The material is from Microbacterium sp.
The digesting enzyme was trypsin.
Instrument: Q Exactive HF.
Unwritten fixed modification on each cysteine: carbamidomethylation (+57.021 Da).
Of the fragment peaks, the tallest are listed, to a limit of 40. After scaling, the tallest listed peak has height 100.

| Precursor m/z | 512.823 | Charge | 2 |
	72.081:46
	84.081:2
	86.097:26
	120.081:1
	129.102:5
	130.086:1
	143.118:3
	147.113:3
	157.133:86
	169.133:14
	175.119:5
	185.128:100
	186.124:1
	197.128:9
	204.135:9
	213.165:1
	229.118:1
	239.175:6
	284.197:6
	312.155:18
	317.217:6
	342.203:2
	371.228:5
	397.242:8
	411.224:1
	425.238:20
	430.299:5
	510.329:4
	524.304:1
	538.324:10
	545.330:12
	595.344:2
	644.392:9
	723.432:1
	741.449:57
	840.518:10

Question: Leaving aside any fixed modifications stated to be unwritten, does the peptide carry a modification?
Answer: Negative.

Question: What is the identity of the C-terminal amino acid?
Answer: That is lysine (K).

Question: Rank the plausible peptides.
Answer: AIVPVDLLGK
Estimated probability: 99%

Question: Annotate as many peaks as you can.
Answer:
| m/z | ion |
|---|---|
| 147.113 | y1 |
| 204.135 | y2 |
| 317.217 | y3 |
| 430.299 | y4 |
| 545.330 | y5 |
| 644.392 | y6 |
| 741.449 | y7 |
| 371.228 | y7^2+ |
| 840.518 | y8 |
| 185.128 | b2 |
| 284.197 | b3 |
| 595.344 | b6 |
| 129.102 | y1-H2O |
| 130.086 | y1-NH3 |
| 186.124 | y2-H2O |
| 723.432 | y7-H2O |
| 157.133 | a2 |
| 169.133 | int. VP-CO |
| 197.128 | int. VP |
| 229.118 | int. DL |
| 312.155 | int. PVD |
| 342.203 | int. DLL |
| 411.224 | int. VPVD |
| 425.238 | int. PVDL |
| 538.324 | int. PVDLL |
| 72.081 | imm V |
| 84.081 | imm K-NH3 |
| 86.097 | imm L/I |

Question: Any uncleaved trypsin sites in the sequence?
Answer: No missed cleavages.

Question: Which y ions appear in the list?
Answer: y1, y2, y3, y4, y5, y6, y7 and y8.

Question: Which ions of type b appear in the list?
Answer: b2, b3 and b6.

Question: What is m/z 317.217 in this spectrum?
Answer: The ion y3 accounts for m/z 317.217: the last 3 residues (LGK), charge 1+.